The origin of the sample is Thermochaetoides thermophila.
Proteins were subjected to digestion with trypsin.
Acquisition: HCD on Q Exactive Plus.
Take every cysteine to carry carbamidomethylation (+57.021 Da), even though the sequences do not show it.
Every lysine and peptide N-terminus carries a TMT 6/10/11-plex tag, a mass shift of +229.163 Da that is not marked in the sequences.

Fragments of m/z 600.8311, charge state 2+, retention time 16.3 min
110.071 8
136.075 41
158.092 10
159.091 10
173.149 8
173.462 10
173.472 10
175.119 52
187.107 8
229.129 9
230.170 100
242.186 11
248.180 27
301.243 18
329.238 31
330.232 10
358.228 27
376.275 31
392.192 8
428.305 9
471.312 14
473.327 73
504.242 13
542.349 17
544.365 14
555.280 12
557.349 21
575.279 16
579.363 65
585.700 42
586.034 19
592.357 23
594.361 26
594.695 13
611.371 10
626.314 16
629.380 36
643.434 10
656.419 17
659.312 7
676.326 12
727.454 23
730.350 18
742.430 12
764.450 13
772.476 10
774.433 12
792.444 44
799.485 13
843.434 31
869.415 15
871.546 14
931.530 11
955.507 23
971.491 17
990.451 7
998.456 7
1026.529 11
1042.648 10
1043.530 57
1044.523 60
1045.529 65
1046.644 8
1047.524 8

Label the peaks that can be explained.
ion	m/z
y1 +R	175.119
y5	659.312
y6 +A	730.350
y7 +L	843.434
b1 +Q	358.228
b2 +L	471.312
b3 +A	542.349
b4 +S	629.380
b5 +Y	792.444
b6 +Y	955.507
y1-NH3	158.092
y2-NH3	229.129
y3-NH3	392.192
b4-H2O	611.371
b5-H2O	774.433
a1	330.232
a5	764.450
immonium Y	136.075
intact tag	230.170

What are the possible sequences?
QLASYYAR
Estimated probability: 0.99
Other contenders: none

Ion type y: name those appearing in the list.
y1, y5, y6 and y7.

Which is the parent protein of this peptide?
26S proteasome regulatory subunit RPN1 (CTHT_0033320, G0S5K9, Chaetomium thermophilum), residues 739 to 746.

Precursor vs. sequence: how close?
m/z calculated: 600.8324. Resulting error: -2.1 ppm.

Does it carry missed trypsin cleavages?
Count: 0.